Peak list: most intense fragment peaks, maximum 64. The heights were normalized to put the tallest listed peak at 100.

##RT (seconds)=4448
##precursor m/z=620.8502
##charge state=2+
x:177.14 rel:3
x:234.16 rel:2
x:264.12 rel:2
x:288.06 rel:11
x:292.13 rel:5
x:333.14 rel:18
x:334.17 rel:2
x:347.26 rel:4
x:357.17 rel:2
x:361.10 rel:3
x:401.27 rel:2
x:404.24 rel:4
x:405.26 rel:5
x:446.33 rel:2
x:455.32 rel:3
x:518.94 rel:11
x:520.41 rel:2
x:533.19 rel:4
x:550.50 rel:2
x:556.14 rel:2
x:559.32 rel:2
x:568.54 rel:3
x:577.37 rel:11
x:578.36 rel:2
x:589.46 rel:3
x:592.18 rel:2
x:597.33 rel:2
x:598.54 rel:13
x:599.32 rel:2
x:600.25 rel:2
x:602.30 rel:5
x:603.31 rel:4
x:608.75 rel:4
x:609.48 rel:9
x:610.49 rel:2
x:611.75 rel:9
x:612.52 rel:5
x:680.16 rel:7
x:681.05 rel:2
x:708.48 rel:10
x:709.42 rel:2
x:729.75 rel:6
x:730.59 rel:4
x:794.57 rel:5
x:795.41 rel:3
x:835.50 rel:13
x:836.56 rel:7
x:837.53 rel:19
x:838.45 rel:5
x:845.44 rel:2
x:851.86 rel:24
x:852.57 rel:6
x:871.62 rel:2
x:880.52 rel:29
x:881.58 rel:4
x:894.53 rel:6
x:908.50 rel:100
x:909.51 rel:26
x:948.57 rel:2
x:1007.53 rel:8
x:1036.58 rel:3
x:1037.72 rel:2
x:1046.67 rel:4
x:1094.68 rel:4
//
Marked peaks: [(234.16, "y2+ +SK"), (347.26, "y3+ +L"), (446.33, "y4+ +V"), (609.48, "y5+ +Y"), (708.48, "y6+ +V"), (837.53, "y7+ +E"), (908.50, "y8+ +A"), (1036.58, "y9+ +K"), (518.94, "y9++"), (333.14, "b2+ +[+57.0215]-FK"), (404.24, "b3+ +A"), (533.19, "b4+ +E"), (894.53, "b7+ +VYV"), (1007.53, "b8+ +L"), (1094.68, "b9+ +S"), (177.14, "a1+"), (611.75, "prec-H2O++"), (610.49, "y5+ isotope"), (709.42, "y6+ isotope"), (838.45, "y7+ isotope"), (909.51, "y8+ isotope"), (1037.72, "y9+ isotope")]
Putative peptide: [+57.0215]-FKAEVYVLSK (confidence 0.85)
Chemical formula: C59H93N13O16; Calculated mass: 1239.6863 Da; Precursor mass error: -0.4 ppm; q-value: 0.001; Species: Bacillus subtilis; Precursor neutral mass: 1239.686 Da; Stretches of unproven order: none

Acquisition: Biological source: Bacillus subtilis subsp. subtilis str. 168. Sample details: strain: 168 trp+; material: cells; extract: Lys-C digest; method: LTQ Orbitrap Elite, CID. The data were collected using CID fragmentation. MS2 resolution: low (0.5 m/z tolerance).